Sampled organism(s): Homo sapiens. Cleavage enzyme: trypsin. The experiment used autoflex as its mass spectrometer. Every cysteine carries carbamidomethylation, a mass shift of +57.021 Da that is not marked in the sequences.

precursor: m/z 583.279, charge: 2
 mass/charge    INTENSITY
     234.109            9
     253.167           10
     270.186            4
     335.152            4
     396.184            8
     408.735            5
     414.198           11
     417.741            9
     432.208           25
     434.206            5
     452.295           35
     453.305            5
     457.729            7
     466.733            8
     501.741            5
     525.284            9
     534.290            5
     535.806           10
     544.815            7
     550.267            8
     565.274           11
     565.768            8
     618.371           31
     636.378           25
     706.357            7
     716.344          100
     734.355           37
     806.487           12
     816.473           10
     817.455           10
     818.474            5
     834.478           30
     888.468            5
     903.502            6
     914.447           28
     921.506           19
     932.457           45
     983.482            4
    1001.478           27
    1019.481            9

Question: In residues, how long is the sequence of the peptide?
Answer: The peptide is 10 residues long.

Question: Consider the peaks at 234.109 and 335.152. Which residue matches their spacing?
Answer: Gap 101.043: threonine (T), residue mass 101.048.

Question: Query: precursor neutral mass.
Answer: 1164.543 Da, i.e. (m/z − 1.00728) × 2.

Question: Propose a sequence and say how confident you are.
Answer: LRLS(ph)PSPTSQ
Match probability: 99%

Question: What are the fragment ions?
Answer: 234.109 y2 | 253.167 b2-NH3 | 335.152 y3 | 414.198 y4-H2O | 417.741 b8-H3PO4(2+) | 432.208 y4 | 452.295 b4-H3PO4 | 457.729 b8-H2O(2+) | 466.733 b8(2+) | 501.741 b9-NH3(2+) | 534.290 parent-H3PO4(2+) | 550.267 b4 | 636.378 b6-H3PO4 | 706.357 a6 | 716.344 b6-H2O | 734.355 b6 | 834.478 b8-H3PO4 | 914.447 b8-H2O | 921.506 b9-H3PO4 | 932.457 b8 | 1001.478 b9-H2O | 1019.481 b9

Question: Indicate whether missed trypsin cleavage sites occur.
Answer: Yes: after R2 (1 in all).

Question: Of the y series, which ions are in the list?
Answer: y2, y3 and y4.

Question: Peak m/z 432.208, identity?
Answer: The signal at m/z 432.208 corresponds to y4, namely the last 4 residues (PTSQ), charge 1+.